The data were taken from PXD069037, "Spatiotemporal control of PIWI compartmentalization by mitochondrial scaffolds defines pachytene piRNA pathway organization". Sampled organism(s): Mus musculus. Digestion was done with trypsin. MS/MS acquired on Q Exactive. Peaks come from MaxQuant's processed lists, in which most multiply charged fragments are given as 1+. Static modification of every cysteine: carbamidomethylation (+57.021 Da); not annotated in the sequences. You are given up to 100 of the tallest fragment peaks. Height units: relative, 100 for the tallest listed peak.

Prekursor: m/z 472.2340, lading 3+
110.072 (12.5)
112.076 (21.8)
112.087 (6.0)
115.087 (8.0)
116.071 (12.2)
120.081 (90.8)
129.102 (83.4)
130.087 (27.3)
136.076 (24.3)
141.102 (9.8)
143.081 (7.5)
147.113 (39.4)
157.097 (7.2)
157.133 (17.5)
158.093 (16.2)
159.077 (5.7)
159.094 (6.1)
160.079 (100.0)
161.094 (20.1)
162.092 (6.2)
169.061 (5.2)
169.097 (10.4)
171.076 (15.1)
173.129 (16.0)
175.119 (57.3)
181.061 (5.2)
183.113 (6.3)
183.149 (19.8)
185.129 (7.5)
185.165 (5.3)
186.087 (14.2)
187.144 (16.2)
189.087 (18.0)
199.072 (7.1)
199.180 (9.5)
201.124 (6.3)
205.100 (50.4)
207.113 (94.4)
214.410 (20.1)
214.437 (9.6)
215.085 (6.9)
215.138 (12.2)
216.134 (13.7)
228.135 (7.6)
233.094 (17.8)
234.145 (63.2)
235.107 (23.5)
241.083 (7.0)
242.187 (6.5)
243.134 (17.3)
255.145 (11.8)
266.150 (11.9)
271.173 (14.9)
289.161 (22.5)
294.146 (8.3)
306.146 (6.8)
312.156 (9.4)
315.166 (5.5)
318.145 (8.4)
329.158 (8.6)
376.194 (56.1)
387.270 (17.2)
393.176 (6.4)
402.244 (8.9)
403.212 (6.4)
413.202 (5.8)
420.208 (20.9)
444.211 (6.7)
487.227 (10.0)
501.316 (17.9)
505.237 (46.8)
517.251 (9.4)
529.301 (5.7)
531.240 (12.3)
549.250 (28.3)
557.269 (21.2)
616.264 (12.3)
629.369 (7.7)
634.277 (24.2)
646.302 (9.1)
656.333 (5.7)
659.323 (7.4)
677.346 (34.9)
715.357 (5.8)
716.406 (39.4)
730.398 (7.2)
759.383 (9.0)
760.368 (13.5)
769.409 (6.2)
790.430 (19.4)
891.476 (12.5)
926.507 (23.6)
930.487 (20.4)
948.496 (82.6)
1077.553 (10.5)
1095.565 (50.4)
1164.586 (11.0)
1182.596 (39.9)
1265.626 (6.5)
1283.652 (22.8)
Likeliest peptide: MTSFGTLKEGESK
Posterior probability: 0.99
Alternative assignments: none
Formula: C60H99N15O22S
Calculated monoisotopic mass: 1413.6810 Da
Error: -0.6 ppm
Matched intensity: 40%
Bond coverage: 11 of 12
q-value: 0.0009
Protein's organism: Mus musculus
Neutral mass: 1413.680 Da
Order not fixed by the main ion series: G10-E11
Annotated peaks: 120.081: Imm-F | 129.102: y1-H2O | 948.496: y9 | 234.145: y2 | 1095.565: y10 | 205.100: a2 | 1182.596: y11 | 147.113: y1 | 677.346: y6 | 549.250: y5 | 130.087: y1-NH3 | 1283.652: y12 | 420.208: y4 | 930.487: y9-H2O | 790.430: y7 | 233.094: b2 | 216.134: y2-H2O | 891.476: y8 | 531.240: y5-H2O | 1164.586: y11-H2O | 1077.553: y10-H2O | 215.085: b2-H2O | 306.146: int FGT | 444.211: int KEGE | 1265.626: y12-H2O | 393.176: int TSFG | 315.166: int KEG